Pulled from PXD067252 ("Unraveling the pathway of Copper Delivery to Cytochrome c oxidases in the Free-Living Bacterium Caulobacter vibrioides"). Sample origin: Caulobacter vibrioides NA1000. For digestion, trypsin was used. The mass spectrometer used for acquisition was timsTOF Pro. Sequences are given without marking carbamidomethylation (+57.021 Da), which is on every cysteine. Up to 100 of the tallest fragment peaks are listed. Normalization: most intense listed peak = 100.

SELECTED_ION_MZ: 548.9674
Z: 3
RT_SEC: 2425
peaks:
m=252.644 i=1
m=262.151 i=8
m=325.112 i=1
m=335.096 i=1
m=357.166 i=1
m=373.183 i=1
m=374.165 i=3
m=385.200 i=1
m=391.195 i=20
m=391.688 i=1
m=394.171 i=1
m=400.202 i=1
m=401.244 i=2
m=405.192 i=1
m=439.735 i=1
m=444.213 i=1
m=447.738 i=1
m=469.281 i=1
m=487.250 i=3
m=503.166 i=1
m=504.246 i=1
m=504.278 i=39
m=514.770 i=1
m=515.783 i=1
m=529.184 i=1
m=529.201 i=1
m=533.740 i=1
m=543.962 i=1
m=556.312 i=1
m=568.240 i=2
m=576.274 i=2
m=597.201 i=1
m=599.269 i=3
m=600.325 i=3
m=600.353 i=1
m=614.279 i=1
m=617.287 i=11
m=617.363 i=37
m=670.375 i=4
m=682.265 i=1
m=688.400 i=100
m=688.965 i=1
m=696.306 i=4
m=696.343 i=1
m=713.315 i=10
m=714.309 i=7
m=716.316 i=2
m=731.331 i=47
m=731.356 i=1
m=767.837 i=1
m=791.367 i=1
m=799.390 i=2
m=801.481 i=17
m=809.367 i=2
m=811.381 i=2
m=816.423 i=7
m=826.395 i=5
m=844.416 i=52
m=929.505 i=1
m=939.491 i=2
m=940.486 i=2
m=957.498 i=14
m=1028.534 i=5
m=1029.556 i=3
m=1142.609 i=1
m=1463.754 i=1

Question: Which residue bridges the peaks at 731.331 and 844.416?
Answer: A residue mass of 113.084, that of leucine or isoleucine (L/I), matches the observed gap of 113.085.

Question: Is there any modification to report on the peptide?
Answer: None to report.

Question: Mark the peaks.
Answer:
  252.644 y4(2+)
  262.151 y2
  357.166 b7-H2O(2+)
  373.183 y3-H2O
  374.165 y3-NH3
  391.195 y3
  401.244 y7(2+)
  487.250 y4-NH3
  504.278 y4
  514.770 b10(2+)
  617.287 b6
  617.363 y5
  688.400 y6
  713.315 b7-H2O
  714.309 b7-NH3
  731.331 b7
  801.481 y7
  816.423 a8
  826.395 b8-H2O
  844.416 b8
  929.505 a9
  939.491 b9-H2O
  957.498 b9
  1028.534 b10

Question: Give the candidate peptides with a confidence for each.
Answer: KGNTSENLIALLESR (confidence 99%)

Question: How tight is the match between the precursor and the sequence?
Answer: Computed m/z 548.9687, giving -2.4 ppm error.

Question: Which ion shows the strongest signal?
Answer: The peak at m/z 688.400 is the ion y6, which here means the last 6 residues (ALLESR), charge 1+.